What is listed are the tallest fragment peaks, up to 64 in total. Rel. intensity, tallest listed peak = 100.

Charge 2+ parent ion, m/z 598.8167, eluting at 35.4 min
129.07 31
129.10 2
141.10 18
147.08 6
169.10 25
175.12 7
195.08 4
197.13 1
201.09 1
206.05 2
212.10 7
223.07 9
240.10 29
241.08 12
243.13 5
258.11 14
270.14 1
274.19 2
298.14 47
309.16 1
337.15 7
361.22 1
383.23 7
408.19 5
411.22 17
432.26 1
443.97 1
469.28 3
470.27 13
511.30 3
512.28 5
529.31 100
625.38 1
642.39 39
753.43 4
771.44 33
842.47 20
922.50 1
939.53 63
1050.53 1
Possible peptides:
- EQPAELPASVR (99%)
Mods: none; Monoisotopic mass: 1195.6197 Da; Cleavages seen: 9 of 10; Protein: DNA repair protein complementing XP-A cells (XPA, P23025); Protein's organism: Homo sapiens; Measured neutral mass: 1195.619 Da; Residues the ladder does not order: E1-Q2
Peaks accounted for: 175.12: y1, 274.19: y2, 361.22: y3, 432.26: y4, 529.31: y5, 642.39: y6, 771.44: y7, 842.47: y8, 939.53: y9, 470.27: y9++, 258.11: b2, 511.30: y5-H2O, 512.28: y5-NH3, 753.43: y7-H2O, 922.50: y9-NH3, 240.10: b2-H2O, 241.08: b2-NH3, 337.15: b3-H2O, 408.19: b4-H2O, 141.10: int. PA-CO, 169.10: int. PA, 201.09: int. AE, 243.13: int. EL, 298.14: int. PAE, 411.22: int. PAEL

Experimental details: Sample organism: Homo sapiens. The experiment used HCD for fragmentation.